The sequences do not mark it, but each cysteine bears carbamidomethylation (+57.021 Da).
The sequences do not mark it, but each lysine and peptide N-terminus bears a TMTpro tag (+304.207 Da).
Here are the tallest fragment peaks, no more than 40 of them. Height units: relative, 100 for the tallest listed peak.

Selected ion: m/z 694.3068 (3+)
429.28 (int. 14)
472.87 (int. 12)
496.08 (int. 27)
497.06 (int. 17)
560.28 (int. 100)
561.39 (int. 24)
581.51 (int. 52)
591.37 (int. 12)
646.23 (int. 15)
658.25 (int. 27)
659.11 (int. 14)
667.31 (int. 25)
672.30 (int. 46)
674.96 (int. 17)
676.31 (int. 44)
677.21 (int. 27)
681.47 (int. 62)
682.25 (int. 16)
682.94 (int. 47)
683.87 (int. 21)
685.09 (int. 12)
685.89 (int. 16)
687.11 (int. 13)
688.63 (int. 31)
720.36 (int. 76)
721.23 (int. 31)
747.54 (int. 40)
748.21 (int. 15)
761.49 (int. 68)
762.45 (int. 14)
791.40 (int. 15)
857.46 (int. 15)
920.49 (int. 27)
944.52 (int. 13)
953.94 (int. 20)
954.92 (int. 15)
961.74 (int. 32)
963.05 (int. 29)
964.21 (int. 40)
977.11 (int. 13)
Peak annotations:
| m/z | ion |
|---|---|
| 429.28 | y_7^2+ |
| 472.87 | y_8^2+ |
| 560.28 | y_5 |
| 561.39 | y_5 iso1 |
| 581.51 | y_10^2+ |
| 591.37 | b_3 |
| 646.23 | y_11^2+ |
| 681.47 | y_12^2+ or b_10^2+ |
| 688.63 | p-18^3+ |
| 720.36 | y_6 or b_4 |
| 761.49 | b_11^2+ |
| 791.40 | b_5 |
| 857.46 | y_7 |
| 920.49 | b_6 |
| 944.52 | y_8 |
| 953.94 | b_15^2+ |
Suggested sequence: ASQEAEGCSHCPSNSR
Estimated probability: 0.99
Matched intensity: 48%
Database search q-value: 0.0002

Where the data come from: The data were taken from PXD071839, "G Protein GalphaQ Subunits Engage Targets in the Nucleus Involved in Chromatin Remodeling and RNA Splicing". The sample was sourced from Homo sapiens. Conditions of this sample: strain: HEK293A; material: cells; extract: streptavidin pulldown of biotinylated proteins; multiplexed conditions: Galphaq(Q209L)-TurboID, Galphaq(wild type)-TurboID, TurboID-CaaX control. Protein cleavage by trypsin. The spectra come from Orbitrap Fusion, and fragmentation was by CID. MS2 resolution: low (0.5 m/z tolerance).